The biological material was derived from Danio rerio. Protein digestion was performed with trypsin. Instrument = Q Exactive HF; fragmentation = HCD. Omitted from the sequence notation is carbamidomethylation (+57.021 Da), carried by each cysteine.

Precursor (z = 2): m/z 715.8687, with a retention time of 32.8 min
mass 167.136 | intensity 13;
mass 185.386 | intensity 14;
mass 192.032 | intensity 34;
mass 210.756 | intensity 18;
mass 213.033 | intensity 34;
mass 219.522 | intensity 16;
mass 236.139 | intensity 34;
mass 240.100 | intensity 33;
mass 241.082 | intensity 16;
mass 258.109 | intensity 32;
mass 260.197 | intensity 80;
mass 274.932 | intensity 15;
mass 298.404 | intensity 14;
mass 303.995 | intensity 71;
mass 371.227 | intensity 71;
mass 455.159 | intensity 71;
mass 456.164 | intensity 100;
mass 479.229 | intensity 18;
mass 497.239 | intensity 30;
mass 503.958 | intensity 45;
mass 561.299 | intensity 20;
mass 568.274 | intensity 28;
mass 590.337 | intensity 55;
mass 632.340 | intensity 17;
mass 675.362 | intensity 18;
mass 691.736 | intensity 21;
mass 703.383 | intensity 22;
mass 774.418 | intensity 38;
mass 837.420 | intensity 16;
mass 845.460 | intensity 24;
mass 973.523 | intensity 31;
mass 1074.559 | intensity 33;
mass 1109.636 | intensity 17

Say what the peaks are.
[(561.299, "y5+"), (632.340, "y6+ +A"), (703.383, "y7+ +A"), (774.418, "y8+ +A"), (845.460, "y9+ +A"), (973.523, "y11+ +GA"), (1074.559, "y12+ +T"), (258.109, "b2+ +EQ"), (1109.636, "y13-CH4SO+"), (240.100, "b2-H2O+"), (241.082, "b2-NH3+"), (497.239, "b5-H2O+"), (568.274, "b6-H2O+")]

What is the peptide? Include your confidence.
EQVTGAAAAAAM[Oxidation]PVK, firm

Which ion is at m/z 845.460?
For m/z 845.460, the assignment is y9+: the last 9 residues (AAAAAMPVK), charge 1+.